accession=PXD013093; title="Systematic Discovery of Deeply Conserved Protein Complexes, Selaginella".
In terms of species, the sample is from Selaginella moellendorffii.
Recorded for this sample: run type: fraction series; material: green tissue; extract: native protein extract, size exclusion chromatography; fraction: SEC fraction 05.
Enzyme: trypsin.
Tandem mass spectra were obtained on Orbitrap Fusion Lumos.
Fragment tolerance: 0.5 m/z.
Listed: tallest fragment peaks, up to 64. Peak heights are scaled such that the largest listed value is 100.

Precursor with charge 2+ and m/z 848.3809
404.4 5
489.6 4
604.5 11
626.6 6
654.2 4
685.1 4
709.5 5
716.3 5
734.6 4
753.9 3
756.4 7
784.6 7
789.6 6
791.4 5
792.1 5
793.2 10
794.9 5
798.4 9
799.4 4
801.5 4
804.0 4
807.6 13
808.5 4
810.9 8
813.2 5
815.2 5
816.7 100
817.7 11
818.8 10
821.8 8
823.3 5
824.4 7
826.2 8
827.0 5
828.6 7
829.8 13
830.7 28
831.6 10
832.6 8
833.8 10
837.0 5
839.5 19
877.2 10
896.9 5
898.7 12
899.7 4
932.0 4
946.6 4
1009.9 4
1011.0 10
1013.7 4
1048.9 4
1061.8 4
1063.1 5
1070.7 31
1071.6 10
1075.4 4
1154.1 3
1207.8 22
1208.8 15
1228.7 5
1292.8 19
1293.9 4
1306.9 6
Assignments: 404.4 = y4, 604.5 = y11^2, 626.6 = b5, 792.1 = y14^2, 798.4 = b7, 799.4 = b7 M+1, 839.5 = p-18^2, 898.7 = y8, 899.7 = y8 M+1, 1013.7 = y9, 1070.7 = y10, 1071.6 = y10 M+1, 1207.8 = y11, 1208.8 = y11 M+1, 1292.8 = b11, 1293.9 = b11 M+1, 1306.9 = y12
Interpretation: LM[Oxidation]EVHGDYSEDTGVK
Confidence in the match: 99%
PTMs: oxidation on M2
Formula: C71H110N18O28S
Mass error: +0.9 ppm
Bonds covered: 7 of 14
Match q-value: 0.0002
Species: Selaginella moellendorffii